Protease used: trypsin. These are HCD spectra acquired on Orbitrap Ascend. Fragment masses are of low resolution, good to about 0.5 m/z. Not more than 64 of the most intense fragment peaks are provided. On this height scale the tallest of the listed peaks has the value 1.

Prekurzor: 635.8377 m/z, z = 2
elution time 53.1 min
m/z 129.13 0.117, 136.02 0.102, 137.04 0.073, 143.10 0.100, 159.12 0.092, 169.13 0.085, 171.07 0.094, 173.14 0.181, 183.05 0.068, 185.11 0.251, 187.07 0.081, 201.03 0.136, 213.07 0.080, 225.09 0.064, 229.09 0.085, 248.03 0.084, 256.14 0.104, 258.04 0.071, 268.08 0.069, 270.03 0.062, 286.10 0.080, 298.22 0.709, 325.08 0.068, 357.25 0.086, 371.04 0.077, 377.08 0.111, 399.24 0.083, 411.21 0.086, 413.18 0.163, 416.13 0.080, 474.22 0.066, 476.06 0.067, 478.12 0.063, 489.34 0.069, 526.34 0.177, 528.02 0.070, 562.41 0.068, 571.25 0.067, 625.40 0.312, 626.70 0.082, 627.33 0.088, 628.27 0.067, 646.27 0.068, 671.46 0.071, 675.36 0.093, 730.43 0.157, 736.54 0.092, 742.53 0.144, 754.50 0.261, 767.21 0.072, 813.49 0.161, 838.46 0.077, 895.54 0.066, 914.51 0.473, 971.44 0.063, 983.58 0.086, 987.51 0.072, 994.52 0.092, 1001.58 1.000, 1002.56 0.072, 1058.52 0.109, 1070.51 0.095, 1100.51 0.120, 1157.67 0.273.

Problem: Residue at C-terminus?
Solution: Arginine (R).

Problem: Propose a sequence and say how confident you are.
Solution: LGVSC[Carbamidomethyl]EVIDLR[Label:13C(6)15N(4)] (99%)

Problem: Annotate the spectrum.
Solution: 143.10 -> a2, 171.07 -> b2, 185.11 -> y1, 298.22 -> y2, 357.25 -> b4, 413.18 -> y3, 489.34 -> a5, 526.34 -> y4, 625.40 -> y5, 626.70 -> p-H2O²⁺, 646.27 -> b6, 754.50 -> y6, 914.51 -> y7, 1001.58 -> y8, 1002.56 -> y8+i, 1058.52 -> a10, 1100.51 -> y9, 1157.67 -> y10